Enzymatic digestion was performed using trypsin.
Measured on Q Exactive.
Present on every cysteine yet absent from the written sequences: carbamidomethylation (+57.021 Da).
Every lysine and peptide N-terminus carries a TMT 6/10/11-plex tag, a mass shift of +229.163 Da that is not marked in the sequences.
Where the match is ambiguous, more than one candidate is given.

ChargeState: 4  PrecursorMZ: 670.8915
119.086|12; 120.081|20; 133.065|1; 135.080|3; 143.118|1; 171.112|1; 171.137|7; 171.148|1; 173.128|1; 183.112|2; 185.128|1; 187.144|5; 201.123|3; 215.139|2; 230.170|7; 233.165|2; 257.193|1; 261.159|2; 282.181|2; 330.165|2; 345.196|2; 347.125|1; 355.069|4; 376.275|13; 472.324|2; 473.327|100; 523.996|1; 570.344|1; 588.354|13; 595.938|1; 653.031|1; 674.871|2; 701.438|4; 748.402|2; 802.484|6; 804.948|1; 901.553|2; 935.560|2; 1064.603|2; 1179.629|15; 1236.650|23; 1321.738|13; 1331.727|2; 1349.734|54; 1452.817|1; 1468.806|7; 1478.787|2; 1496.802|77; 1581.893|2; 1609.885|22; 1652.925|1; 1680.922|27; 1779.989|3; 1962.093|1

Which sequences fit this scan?
DRHLLAEDGIFIAVVTLDPK
ID confidence: very high

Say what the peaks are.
{"immonium F": 120.081, "int GI-CO": 143.118, "int GI": 171.112, "int VT-CO": 173.128, "int VT-H2O": 183.112, "int LA": 185.128, "int TL-CO": 187.144, "int VT": 201.123, "int TL": 215.139, "whole tag": 230.170, "int IF-CO": 233.165, "int IF": 261.159, "int TLD": 330.165, "b1": 345.196, "y1": 376.275, "y2": 473.327, "y3-H2O": 570.344, "y3": 588.354, "y4": 701.438, "y5": 802.484, "y6": 901.553, "b6": 935.560, "b7": 1064.603, "b8": 1179.629, "b9": 1236.650, "a10": 1321.738, "b10-H2O": 1331.727, "b10": 1349.734, "a11": 1468.806, "b11-H2O": 1478.787, "b11": 1496.802, "a12": 1581.893, "b12": 1609.885, "a13": 1652.925, "b13": 1680.922, "b14": 1779.989, "b16-H2O": 1962.093}

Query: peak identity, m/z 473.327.
The peak at m/z 473.327 comes from y2, that is, the last 2 residues (PK), charge 1+.

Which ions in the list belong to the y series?
y1, y2, y3, y4, y5 and y6.